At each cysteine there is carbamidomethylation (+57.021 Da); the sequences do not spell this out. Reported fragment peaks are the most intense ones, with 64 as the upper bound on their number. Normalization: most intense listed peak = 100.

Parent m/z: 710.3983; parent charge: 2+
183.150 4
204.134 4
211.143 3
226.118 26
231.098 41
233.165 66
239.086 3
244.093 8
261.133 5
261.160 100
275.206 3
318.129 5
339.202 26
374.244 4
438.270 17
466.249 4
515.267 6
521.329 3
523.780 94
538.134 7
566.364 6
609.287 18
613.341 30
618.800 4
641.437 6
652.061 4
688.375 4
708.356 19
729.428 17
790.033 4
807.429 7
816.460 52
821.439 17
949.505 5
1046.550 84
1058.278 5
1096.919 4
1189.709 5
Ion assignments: 231.098: y2 +PD, 318.129: y3 +S, 609.287: y5 +KY, 708.356: y6 +V, 821.439: y7 +I, 949.505: y8 +Q, 1046.550: y9 +P, 523.780: y9²⁺, 261.160: b2 +FI, 374.244: b3 +I, 466.249: y8-H2O²⁺, 515.267: y9-NH3²⁺, 233.165: a2, 183.150: IP-CO internal, 211.143: IP internal, 226.118: PQ internal, 339.202: IPQ internal, 438.270: PQIV internal, 566.364: PQIVK internal, 729.428: PQIVKY internal
Putative peptide: FIIPQIVKYSPD
Est. probability: 99%
Molecular formula: C69H106N14O18
Calculated mass: 1418.7810 Da
Bond coverage: 8 of 11
Protein match: L-lactate dehydrogenase B chain (LDHB, P07195)
Protein's organism: Homo sapiens
Precursor neutral mass: 1418.782 Da
Order not shown by the fragments: F1-I2, K8-Y9, P11-D12

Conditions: The sample was obtained from Homo sapiens. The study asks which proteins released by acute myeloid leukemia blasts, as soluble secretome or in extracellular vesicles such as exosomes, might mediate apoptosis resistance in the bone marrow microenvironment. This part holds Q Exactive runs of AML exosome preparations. Recorded for this sample: material: exosomes (extracellular vesicles) from AML blasts; clinical group: acute myeloid leukemia; method: LC-MS/MS, Q Exactive. These are HCD spectra.